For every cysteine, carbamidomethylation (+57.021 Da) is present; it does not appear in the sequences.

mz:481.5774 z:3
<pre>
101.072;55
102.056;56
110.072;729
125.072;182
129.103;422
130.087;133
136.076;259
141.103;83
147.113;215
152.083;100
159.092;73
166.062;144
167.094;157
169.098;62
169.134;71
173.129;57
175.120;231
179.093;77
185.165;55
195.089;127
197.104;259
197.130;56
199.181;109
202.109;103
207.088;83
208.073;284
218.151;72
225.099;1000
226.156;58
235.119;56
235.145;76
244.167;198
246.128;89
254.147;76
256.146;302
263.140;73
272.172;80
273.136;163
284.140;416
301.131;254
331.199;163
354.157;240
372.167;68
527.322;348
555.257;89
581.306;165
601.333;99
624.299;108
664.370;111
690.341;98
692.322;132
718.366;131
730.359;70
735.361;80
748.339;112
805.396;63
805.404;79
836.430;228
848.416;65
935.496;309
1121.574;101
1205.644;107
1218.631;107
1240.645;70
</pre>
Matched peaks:
147.113	y1 +K
244.167	y2 +P
331.199	y3 +S
527.322	y5 +PV
836.430	y8 +GDH
935.496	y9 +V
1121.574	y10 +W
1218.631	y11 +P
225.099	b2 +SH
129.103	y1-H2O
130.087	y1-NH3
226.156	y2-H2O
207.088	b2-H2O
197.104	a2
555.257	PWVGD internal
692.322	PWVGDH internal
110.072	immonium H
159.092	immonium W
Sequence: SHPWVGDHPVSPK [99%]
Molecular formula: C66H95N19O18
Monoisotopic mass: 1441.7102 Da
Mass error: +0.1 ppm
Intensity explained: 45%
Backbone bonds with an ion: 8 of 12
Observed mass: 1441.710 Da
Stretches of unproven order: S1-H2, G6-H8, P9-V10

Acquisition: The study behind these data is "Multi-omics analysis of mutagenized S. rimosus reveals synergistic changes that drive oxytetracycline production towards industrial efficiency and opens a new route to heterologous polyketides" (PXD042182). Organism(s): Streptomyces rimosus subsp. rimosus. Conditions of this sample: material: cells. Digestion enzyme: trypsin. Analysis was carried out on Q Exactive HF. Multiply charged fragments may be listed at their singly charged m/z, since the data were charge-deconvoluted.